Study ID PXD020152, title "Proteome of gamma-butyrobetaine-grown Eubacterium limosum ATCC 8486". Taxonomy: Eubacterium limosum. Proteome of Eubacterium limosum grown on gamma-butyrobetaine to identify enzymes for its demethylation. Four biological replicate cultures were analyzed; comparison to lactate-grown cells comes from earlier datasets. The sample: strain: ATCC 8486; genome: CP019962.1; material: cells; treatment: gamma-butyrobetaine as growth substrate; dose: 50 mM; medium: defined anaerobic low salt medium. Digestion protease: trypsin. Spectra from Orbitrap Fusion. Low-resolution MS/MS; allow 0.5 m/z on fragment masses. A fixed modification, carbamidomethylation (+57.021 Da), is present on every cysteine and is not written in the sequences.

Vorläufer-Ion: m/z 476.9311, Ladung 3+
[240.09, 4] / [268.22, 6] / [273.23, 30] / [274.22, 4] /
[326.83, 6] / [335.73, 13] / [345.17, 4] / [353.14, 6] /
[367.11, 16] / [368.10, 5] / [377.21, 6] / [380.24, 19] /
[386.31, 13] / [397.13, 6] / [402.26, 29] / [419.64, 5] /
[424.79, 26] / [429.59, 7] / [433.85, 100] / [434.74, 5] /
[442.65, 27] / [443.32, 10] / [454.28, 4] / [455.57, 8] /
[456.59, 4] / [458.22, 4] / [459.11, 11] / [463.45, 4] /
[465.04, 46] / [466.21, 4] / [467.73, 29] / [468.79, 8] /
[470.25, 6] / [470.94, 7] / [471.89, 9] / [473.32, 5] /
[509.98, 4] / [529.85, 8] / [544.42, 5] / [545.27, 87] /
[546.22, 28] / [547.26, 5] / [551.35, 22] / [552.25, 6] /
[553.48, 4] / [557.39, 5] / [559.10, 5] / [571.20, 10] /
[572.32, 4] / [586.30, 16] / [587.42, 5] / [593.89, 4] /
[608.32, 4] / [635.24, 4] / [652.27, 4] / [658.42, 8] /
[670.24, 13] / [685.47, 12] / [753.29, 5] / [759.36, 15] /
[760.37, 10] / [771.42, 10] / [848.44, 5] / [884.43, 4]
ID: EIQEAVTIPVMAK, near certain, 99%
Formula: C63H109N15O20S | Monoisotopic mass: 1427.7694 Da | Precursor mass error: +1.4 ppm
Labelled peaks: 273.23 = y5++ | 335.73 = b6++ | 353.14 = b3-H2O | 380.24 = y7++ | 386.31 = b7++ | 433.85 = b8-H2O++ | 442.65 = b8++ | 465.04 = y9++ | 529.85 = y10++ | 545.27 = y5 | 546.22 = y5 iso1 | 571.20 = b5 | 572.32 = b5 iso1 | 593.89 = y11++ | 652.27 = b6-H2O | 658.42 = y6 | 670.24 = b6 | 753.29 = b7-H2O | 759.36 = y7 | 771.42 = b7 | 884.43 = b8